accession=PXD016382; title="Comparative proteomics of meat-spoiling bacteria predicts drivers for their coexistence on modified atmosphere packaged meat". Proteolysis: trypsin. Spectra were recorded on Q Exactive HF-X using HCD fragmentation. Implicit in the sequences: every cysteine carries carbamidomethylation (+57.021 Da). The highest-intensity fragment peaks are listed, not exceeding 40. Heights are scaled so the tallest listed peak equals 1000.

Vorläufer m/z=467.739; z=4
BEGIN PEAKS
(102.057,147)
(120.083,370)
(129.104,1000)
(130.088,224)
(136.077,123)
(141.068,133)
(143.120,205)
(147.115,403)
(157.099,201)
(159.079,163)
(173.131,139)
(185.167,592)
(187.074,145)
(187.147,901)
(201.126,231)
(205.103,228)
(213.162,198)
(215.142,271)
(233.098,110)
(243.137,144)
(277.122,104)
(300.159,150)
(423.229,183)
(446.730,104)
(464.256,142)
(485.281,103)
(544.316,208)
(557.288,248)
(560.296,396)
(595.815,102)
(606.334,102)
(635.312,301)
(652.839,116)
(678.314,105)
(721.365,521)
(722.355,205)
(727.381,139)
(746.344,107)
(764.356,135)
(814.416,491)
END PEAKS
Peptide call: ADKFESAGGIKEPDFEK
Est. probability: 50%
Other possibilities: ADKFESAGGLKEPDFEK (50%)
Precursor neutral mass: 1866.927 Da
Fragment annotation (first sequence):
immonium E: 102.057
immonium F: 120.083
y1-H2O: 129.104
y1-NH3: 130.088
y1: 147.115
a2: 159.079
b2: 187.074
y3: 423.229
y7²⁺: 446.730
y10²⁺: 560.296
y11²⁺: 595.815
y5: 635.312
b6: 678.314
y6-H2O: 746.344
y6: 764.356